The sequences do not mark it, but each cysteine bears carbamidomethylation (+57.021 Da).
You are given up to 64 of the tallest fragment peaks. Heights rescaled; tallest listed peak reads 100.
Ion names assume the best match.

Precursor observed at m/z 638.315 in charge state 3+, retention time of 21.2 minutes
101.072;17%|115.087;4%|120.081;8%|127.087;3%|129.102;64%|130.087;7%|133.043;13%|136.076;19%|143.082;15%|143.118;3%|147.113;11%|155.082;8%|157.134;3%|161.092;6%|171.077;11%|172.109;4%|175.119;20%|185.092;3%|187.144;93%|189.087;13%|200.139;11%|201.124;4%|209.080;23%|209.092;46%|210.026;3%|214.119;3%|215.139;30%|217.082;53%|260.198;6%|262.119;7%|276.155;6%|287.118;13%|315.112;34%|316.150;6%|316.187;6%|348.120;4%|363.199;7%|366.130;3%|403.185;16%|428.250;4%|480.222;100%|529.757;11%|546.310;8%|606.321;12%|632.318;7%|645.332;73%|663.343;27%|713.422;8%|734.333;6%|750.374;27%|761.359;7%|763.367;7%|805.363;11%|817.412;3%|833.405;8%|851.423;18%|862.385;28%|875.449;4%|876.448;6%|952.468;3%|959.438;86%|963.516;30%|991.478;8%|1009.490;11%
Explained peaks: {"imm. Q": 101.072, "y1": 175.119, "a2": 187.144, "b2": 215.139, "b3": 316.187, "y3": 363.199, "y6": 606.321, "y7-H2O": 645.332, "y7": 663.343, "y8": 750.374, "b9": 833.405, "y9": 851.423, "y10": 952.468, "y11-H2O": 991.478, "y11": 1009.490}
Top candidate: TITSTSGGQAGTTSGGSVTSR - 0.99
Modified residues: none
Formula: C74H129N25O34
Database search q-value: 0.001
Neutral mass: 1911.923 Da
Order taken from the database: T1-I2, S4-Q9, G16-V18, T19-S20

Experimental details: The sample derives from Macrostomum lignano. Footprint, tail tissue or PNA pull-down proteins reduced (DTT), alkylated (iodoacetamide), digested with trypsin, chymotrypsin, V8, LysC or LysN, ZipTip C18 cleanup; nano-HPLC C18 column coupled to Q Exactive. Sample conditions: strain: DV1; material: tail tissue; extract: deglycosylated. Proteolytic enzyme: trypsin. Fragment spectra were generated by HCD and measured on Q Exactive.